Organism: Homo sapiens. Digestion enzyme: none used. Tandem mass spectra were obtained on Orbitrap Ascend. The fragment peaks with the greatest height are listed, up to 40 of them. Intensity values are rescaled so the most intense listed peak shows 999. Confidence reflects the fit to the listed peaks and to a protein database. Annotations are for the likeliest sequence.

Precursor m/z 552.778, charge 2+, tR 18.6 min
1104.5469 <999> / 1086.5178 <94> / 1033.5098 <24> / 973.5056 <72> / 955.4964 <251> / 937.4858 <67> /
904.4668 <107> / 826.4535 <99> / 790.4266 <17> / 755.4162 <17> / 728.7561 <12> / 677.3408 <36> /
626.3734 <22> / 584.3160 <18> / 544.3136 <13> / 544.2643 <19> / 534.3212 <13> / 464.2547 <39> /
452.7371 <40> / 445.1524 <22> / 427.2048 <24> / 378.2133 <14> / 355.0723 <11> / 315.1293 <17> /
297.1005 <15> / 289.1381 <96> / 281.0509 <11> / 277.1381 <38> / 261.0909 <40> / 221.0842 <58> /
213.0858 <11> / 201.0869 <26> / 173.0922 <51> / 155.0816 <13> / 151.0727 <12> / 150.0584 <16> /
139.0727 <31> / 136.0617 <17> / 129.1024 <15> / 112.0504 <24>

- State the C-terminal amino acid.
  Methionine [M].

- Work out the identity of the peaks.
  150.06: y1 +M
677.34: y5
790.43: y6 +I
904.47: y7 +N
452.74: y7^2+
1033.51: y8 +E
201.09: b2 +AE
315.13: b3 +N
584.32: b5 +IR
826.45: b7 +NK
955.50: b8 +E
261.09: y2-H2O
937.49: b8-H2O
173.09: a2
544.26: prec-NH3^2+
1104.55: prec

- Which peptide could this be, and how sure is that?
  AENIRNKEM
ID confidence: high, 99%
Runners-up: none found

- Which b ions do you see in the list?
  b2, b3, b5, b7 and b8.

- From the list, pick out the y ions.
  y1, y5, y6, y7 and y8.

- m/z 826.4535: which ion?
  Assignment for m/z 826.4535: b7, i.e. the first 7 residues (AENIRNK), charge 1+.